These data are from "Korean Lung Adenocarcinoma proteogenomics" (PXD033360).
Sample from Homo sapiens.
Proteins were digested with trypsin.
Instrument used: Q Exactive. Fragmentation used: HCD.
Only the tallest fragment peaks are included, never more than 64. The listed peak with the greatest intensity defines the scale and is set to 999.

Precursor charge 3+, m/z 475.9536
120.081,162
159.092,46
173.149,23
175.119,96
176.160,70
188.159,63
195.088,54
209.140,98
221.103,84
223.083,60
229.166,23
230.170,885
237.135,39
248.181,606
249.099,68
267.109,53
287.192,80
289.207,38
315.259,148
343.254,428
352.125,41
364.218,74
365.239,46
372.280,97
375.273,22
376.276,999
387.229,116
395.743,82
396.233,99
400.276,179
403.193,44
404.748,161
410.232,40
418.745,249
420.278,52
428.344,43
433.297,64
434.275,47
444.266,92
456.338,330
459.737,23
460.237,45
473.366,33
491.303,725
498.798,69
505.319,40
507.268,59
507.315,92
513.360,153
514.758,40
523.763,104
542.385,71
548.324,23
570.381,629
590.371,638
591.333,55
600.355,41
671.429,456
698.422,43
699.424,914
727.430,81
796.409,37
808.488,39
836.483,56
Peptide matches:
1) (+229.16)-IINEHVDK(+229.16) 99%
Modifications: a TMT 6/10/11-plex tag on the N-terminus and a TMT 6/10/11-plex tag on K8
Elemental formula: C58[13C]8H110N14[15N]2O18
Calculated mass: 1424.8393 Da
Cleavages seen: 7 of 7
Species: Homo sapiens
Measured neutral mass: 1424.839 Da
Residues the ladder does not order: none
Peak identities: y1 = 376.276, y2 = 491.303, y3 = 590.371, y4 = 727.430, y4++ = 364.218, b1 = 343.254, b2 = 456.338, b3 = 570.381, b4 = 699.424, b5 = 836.483, b5++ = 418.745, b5-NH3++ = 410.232, a1 = 315.259, a2 = 428.344, a3 = 542.385, a4 = 671.429, a5 = 808.488, internal HV-CO = 209.140, internal HV = 237.135, internal EH-H2O = 249.099, internal EH = 267.109, intact tag = 230.170